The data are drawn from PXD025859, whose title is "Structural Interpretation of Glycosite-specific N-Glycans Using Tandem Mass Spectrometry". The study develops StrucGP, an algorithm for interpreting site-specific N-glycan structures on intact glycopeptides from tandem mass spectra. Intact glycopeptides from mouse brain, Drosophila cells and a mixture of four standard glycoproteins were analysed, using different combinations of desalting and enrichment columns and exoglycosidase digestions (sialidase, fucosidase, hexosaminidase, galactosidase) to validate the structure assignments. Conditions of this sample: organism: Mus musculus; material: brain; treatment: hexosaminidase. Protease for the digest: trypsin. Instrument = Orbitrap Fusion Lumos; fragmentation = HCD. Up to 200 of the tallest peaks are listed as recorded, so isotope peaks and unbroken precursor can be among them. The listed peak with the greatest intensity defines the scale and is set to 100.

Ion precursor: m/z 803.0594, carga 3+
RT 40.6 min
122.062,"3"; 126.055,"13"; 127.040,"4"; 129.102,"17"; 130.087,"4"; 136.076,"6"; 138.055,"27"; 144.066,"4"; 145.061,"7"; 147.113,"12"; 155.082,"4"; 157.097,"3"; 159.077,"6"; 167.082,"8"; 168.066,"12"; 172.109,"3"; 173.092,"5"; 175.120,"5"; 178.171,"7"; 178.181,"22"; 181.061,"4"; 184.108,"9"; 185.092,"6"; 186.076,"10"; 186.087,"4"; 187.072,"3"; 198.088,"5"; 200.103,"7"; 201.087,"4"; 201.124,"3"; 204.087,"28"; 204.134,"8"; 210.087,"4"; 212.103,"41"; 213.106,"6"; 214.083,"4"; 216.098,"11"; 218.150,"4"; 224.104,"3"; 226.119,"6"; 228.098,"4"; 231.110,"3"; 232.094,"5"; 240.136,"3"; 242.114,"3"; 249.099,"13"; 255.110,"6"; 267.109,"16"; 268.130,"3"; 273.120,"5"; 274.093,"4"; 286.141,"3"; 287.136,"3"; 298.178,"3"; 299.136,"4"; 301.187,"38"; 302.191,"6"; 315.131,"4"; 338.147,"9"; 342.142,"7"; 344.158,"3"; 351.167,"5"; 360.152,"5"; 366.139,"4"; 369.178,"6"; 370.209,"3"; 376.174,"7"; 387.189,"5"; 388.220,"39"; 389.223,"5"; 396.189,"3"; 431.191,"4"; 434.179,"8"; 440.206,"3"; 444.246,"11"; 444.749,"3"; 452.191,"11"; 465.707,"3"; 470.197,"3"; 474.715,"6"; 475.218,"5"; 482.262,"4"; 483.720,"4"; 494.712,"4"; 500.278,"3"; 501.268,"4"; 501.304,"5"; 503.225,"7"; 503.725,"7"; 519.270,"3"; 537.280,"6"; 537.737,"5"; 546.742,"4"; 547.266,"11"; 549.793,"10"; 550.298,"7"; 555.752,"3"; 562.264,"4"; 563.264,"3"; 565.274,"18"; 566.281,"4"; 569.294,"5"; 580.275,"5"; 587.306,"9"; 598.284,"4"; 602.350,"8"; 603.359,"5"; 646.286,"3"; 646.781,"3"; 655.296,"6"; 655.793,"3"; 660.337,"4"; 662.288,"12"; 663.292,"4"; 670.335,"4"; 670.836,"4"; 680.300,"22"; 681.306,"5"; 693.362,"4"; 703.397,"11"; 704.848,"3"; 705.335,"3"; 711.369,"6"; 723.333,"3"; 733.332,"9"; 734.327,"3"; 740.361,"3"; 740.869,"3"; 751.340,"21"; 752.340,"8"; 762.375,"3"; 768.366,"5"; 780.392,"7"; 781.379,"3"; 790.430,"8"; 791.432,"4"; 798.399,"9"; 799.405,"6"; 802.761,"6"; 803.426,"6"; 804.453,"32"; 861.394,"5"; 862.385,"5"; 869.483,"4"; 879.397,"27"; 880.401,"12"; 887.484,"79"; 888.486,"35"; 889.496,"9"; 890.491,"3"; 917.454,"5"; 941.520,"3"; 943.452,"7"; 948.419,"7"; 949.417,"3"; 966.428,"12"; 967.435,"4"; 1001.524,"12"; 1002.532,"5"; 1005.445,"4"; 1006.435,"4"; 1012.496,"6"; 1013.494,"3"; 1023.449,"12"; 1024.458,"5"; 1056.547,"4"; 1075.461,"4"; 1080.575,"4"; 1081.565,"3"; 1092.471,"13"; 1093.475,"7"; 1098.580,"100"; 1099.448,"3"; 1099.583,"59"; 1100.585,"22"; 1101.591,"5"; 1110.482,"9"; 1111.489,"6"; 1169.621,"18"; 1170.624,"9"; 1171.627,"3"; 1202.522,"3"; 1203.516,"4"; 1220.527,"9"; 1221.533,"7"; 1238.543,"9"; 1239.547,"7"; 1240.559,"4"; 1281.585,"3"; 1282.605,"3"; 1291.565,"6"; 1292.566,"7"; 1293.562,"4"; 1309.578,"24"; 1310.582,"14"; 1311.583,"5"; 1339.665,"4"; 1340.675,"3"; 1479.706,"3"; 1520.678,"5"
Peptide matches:
* EHANIDAQSGSQAPNPSTTISPGK	0.99
Elemental formula: C99H159N31O39
Monoisotopic mass: 2406.1411 Da
Error: +6.3 ppm
Backbone bonds with an ion: 22 of 23
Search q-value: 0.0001
Species: Mus musculus
Residues the ladder does not order: E1-H2
Fragment annotation: y_1 = 147.113 | y_2 = 204.134 | y_3 = 301.187 | y_4 = 388.220 | y_5 = 501.304 | y_6 = 602.350 | y_7 = 703.397 | y_8 = 790.430 | y_9 = 887.484 | y_9²⁺ = 444.246 | y_10 = 1001.524 | y_10²⁺ = 501.268 | y_11 = 1098.580 | y_11²⁺ = 549.793 | y_12 = 1169.621 | b_2 = 267.109 | b_3 = 338.147 | b_4 = 452.191 | b_5 = 565.274 | b_6 = 680.300 | b_7 = 751.340 | b_7²⁺ = 376.174 | b_8 = 879.397 | b_8²⁺ = 440.206 | b_9 = 966.428 | b_9²⁺ = 483.720 | b_10 = 1023.449 | b_11 = 1110.482 | b_12 = 1238.543 | b_13 = 1309.578 | b_13²⁺ = 655.296 | b_15 = 1520.678 | y_1-H2O = 129.102 | y_1-NH3 = 130.087 | y_4-H2O = 370.209 | y_11-H2O = 1080.575 | b_2-H2O = 249.099 | b_4-H2O = 434.179 | b_5-H2O = 547.266 | b_6-H2O = 662.288 | b_7-H2O = 733.332 | b_8-H2O = 861.394 | b_9-H2O = 948.419 | b_9-H2O²⁺ = 474.715 | b_10-H2O = 1005.445 | b_10-H2O²⁺ = 503.225 | b_11-H2O = 1092.471 | b_11-H2O²⁺ = 546.742 | b_12-H2O = 1220.527 | b_13-H2O = 1291.565 | b_13-H2O²⁺ = 646.286 | b_13-NH3²⁺ = 646.781 | a_5 = 537.280 | a_13 = 1281.585 | int SG = 145.061 | int PG = 155.082 | int PS-CO = 157.097 | int DA-CO = 159.077 | int PS-H2O = 167.082 | int AQ-CO = 172.109 | int PN-CO = 184.108 | int PS = 185.092 | int AN = 186.087 | int DA = 187.072 | int QS-H2O = 198.088 | int AQ = 200.103 | int IS = 201.124 | int PN = 212.103 | int SGS-H2O = 214.083 | int QS = 216.098 | int SPG-H2O = 224.104 | int SGS = 232.094 | int SPG = 242.114 | int QSG-H2O = 255.110 | int PST-H2O = 268.130 | int QSG = 273.120 | int PST = 286.141 | int AQS = 287.136 | int ISP = 298.178 | int NPS = 299.136 | int DAQ = 315.131 | int AQSG = 344.158 | int QSGS = 360.152 | int PSTT = 387.189 | int PNPS = 396.189 | int PSTTIS = 587.306 | int PNPSTT = 598.284 | int PN isotope = 213.106 | y_3 isotope = 302.191 | y_4 isotope = 389.223 | y_9²⁺ isotope = 444.749 | b_9-H2O²⁺ isotope = 475.218 | b_10-H2O²⁺ isotope = 503.725 | y_11²⁺ isotope = 550.298 | b_5 isotope = 566.281 | y_6 isotope = 603.359 | b_13²⁺ isotope = 655.793 | b_6-H2O isotope = 663.292 | b_6 isotope = 681.306 | b_7 isotope = 752.340 | y_8 isotope = 791.432 | b_8 isotope = 880.401 | y_9 isotope = 888.486 | y_9 2nd isotope = 889.496 | b_9-H2O isotope = 949.417 | b_9 isotope = 967.435 | y_10 isotope = 1002.532 | b_10 isotope = 1024.458 | b_11-H2O isotope = 1093.475 | y_11 isotope = 1099.583 | y_11 2nd isotope = 1100.585 | y_11 3rd isotope = 1101.591 | b_11 isotope = 1111.489 | y_12 isotope = 1170.624 | y_12 2nd isotope = 1171.627 | b_12-H2O isotope = 1221.533 | b_12 isotope = 1239.547 | b_12 2nd isotope = 1240.559 | b_13-H2O isotope = 1292.566 | b_13-H2O 2nd isotope = 1293.562 | b_13 isotope = 1310.582 | b_13 2nd isotope = 1311.583